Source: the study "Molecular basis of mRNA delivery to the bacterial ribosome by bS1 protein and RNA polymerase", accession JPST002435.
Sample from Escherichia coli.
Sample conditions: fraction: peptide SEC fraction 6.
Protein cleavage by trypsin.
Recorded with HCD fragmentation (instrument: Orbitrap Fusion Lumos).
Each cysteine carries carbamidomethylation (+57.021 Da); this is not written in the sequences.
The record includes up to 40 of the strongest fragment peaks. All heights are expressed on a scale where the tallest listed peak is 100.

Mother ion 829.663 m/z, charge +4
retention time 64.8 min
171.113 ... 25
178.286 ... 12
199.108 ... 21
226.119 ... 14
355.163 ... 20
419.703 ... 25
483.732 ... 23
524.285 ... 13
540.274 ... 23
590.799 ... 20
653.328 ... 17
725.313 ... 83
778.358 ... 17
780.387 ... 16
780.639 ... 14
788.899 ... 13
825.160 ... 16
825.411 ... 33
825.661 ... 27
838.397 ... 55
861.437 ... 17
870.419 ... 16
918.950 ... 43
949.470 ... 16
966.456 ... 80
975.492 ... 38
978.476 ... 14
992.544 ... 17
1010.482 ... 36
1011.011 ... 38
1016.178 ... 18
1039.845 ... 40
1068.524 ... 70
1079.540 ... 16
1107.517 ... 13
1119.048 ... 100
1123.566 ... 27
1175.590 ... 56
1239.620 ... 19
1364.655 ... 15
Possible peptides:
  TPPGAGDEIQLTDAIDMLIEKETVEAYHMK (80%)
  PTPGAGDEIQLTDAIDMLIEKETVEAYHMK (10%)
Two adjacent residues could be the other way round.
Precursor neutral mass: 3314.623 Da
Assigned peaks for the leading candidate: y6 (778.358); y8 (978.476); y9 (1107.517); y11 (1364.655); y14 2+ (861.437); y15 2+ (918.950); y16 2+ (975.492); y17 2+ (1011.011); y18 2+ (1068.524); y19 2+ (1119.048); y20 2+ (1175.590); y21 2+ (1239.620); y28 3+ (1039.845); b2 (199.108); b8 (725.313); b9 (838.397); b10 (966.456); b11 (1079.540); a2 (171.113); prec-H2O 4+ (825.160); prec-NH3 4+ (825.411); PGA internal (226.119); prec-NH3 4+ M+1 (825.661)